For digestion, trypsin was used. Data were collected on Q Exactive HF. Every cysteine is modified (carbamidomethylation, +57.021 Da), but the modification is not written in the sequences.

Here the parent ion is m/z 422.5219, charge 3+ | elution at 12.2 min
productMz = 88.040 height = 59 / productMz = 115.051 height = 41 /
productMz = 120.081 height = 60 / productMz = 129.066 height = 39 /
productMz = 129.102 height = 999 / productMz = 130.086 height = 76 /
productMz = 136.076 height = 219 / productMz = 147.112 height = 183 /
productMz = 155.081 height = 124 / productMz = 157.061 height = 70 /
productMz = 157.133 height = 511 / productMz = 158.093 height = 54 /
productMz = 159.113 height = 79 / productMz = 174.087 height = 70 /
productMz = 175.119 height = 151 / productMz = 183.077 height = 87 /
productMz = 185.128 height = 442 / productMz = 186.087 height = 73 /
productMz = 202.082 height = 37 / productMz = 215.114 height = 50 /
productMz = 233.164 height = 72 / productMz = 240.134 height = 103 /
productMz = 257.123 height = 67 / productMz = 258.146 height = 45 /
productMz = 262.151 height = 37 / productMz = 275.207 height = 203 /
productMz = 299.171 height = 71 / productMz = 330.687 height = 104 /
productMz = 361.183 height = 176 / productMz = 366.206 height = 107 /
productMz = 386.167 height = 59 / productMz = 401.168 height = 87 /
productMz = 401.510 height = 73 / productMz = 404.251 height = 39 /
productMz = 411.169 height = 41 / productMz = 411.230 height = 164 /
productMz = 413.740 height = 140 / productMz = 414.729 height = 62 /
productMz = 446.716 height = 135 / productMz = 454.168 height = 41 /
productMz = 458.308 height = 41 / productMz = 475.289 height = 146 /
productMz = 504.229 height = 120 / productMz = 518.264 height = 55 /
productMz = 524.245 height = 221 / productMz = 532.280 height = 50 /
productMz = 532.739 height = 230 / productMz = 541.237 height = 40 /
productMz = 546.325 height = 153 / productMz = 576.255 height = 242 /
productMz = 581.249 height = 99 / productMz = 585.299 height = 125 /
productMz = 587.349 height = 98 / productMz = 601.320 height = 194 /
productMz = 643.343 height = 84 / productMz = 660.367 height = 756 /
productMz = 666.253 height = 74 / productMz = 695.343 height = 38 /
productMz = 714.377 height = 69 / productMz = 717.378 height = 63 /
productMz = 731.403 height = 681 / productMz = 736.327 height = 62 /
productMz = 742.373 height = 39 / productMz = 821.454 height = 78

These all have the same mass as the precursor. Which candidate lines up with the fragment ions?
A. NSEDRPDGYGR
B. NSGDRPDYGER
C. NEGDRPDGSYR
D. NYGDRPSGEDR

Option: B; peptide: NSGDRPDYGER. Series b and y, matched ions: 4 for A, 9 for B, 2 for C and 2 for D.

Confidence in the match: confident, 99%
Fragment assignments:
88.040: D immonium
136.076: Y immonium
158.093: y1-NH3
174.087: a2
175.119: y1
202.082: b2
361.183: y3
446.716: y7^2
504.229: y8^2
524.245: y4
532.739: y9^2
576.255: y10^2
736.327: y6